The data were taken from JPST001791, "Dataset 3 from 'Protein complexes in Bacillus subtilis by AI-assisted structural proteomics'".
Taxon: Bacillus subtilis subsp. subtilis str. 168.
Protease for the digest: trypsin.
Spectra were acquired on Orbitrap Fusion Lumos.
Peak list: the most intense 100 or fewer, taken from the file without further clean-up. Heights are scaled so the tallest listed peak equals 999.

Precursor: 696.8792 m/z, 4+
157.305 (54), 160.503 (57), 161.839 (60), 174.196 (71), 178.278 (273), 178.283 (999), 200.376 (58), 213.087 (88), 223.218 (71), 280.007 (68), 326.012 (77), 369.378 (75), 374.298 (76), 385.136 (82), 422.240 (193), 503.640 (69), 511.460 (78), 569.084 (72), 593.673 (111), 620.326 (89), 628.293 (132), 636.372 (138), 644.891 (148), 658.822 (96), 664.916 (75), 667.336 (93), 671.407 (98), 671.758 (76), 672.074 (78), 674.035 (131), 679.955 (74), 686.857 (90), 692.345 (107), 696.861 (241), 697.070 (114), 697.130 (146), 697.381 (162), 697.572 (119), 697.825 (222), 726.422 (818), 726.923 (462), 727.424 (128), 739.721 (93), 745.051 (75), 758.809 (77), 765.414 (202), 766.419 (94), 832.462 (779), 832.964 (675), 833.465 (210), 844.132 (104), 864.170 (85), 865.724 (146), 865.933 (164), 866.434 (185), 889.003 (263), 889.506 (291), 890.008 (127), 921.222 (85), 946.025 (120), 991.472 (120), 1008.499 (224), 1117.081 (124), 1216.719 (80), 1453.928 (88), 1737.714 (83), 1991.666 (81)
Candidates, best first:
  KQPQVPIRIDLYPDINEETLFQK | 0.90
Molecular formula: C127H202N32O38
Calculated mass: 2783.4858 Da
Precursor mass error: +0.7 ppm
Share of listed intensity explained: 50%
Cleavages seen: 8 of 22
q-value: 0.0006
Protein: Uncharacterized protein YtfP (ytfP, Q795R8)
Position in protein: 263-285
Organism: Bacillus subtilis
Residues whose order the peaks leave open: K1-L11, P13-D14, T19-L20, F21-K23
Interpreted peaks:
int. PD	213.09
y3	422.24
y5	636.37
b11++	644.89
y11-NH3++	658.82
y11++	667.34
b17+++	674.04
b12++	726.42
b12++ M+1	726.92
b12++ M+2	727.42
y6	765.41
y6 M+1	766.42
b14++	832.46
b14++ M+1	832.96
b14++ M+2	833.47
b15++	889.00
b15++ M+1	889.51
b15++ M+2	890.01
b16++	946.03
y8-NH3	991.47
y8	1008.50
b19-NH3++	1117.08